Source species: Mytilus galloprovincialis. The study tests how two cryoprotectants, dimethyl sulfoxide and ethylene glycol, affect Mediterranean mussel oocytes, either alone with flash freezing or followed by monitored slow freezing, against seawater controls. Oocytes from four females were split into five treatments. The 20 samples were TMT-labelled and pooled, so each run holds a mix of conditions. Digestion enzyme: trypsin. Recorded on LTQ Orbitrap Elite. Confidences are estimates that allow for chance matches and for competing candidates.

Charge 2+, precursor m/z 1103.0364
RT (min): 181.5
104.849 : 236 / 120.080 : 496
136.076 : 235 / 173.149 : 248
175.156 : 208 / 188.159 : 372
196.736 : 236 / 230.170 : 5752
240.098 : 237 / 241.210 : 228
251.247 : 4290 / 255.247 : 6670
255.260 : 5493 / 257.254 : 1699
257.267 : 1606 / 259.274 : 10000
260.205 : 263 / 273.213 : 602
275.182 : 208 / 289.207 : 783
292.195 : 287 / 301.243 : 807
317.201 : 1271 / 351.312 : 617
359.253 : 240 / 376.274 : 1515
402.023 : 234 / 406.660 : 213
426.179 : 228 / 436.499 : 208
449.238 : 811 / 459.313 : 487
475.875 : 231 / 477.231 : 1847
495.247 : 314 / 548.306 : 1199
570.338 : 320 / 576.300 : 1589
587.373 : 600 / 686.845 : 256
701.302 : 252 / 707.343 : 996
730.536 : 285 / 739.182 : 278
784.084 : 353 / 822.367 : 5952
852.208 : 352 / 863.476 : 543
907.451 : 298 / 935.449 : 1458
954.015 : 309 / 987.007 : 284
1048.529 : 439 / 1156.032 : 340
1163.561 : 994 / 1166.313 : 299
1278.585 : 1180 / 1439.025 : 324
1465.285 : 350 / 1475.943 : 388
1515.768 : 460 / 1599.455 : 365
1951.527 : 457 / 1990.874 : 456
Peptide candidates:
1. (+229.16)-SC(+57.02)VMDILDDFEQM(+15.99)K(+229.16) (firm, 99%)
Molecular formula: C88[13C]8H155N19[15N]2O31S3 | Intensity explained: 40% | Residues whose order the peaks leave open: F10-M13
Ion assignments: 120.080 Imm-F; 230.170 whole tag; 289.207 a(1); 317.201 b(1); 376.274 y(1); 449.238 a(2); 459.313 y(2)-CH4SO; 477.231 b(2); 548.306 a(3); 576.300 b(3); 587.373 y(3)-CH4SO; 707.343 b(4); 822.367 b(5); 863.476 y(5)-CH4SO; 907.451 a(6); 935.449 b(6); 1048.529 b(7); 1163.561 b(8); 1278.585 b(9)